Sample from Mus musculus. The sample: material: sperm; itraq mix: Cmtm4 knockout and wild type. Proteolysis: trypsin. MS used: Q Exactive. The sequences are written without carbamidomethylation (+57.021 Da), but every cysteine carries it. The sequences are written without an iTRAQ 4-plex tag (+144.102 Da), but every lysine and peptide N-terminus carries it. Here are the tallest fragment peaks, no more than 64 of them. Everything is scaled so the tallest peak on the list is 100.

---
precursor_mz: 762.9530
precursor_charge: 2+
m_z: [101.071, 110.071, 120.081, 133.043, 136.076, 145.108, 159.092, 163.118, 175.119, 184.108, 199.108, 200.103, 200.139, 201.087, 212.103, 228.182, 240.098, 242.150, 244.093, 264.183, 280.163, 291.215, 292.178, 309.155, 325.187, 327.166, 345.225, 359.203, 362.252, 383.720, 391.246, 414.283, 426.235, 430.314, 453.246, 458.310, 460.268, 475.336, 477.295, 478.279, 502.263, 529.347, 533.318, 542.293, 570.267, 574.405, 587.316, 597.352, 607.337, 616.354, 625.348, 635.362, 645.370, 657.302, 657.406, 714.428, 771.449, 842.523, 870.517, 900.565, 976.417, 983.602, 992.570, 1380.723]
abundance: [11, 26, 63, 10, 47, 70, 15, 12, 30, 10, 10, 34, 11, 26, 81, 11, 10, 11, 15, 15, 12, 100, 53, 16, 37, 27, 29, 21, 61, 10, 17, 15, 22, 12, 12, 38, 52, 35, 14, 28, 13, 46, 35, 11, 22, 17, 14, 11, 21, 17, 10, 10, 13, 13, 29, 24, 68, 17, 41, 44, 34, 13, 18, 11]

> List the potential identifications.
{"FVSFPTQVLAK": "99%"}

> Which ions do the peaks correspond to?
{"y1": 291.22, "y2": 362.25, "y3": 475.34, "y4": 574.41, "y7": 900.57, "b1": 292.18, "b2": 391.25, "b3": 478.28, "b4": 625.35, "y2-17": 345.23, "y3-17": 458.31, "b3-18": 460.27, "b4-18": 607.34, "a1": 264.18, "a4": 597.35, "int PTQ-18": 309.16, "int PTQ": 327.17, "int PTQV": 426.24, "Imm-Q": 101.07, "Imm-F": 120.08, "whole tag": 145.11}

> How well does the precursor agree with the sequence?
Calculated m/z 762.9550 implies an error of -2.7 ppm.

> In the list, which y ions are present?
y1, y2, y3, y4 and y7.

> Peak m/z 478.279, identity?
The ion b3 gives the peak at m/z 478.279; it corresponds to the first 3 residues (FVS), charge 1+.

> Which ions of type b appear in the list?
b1, b2, b3 and b4.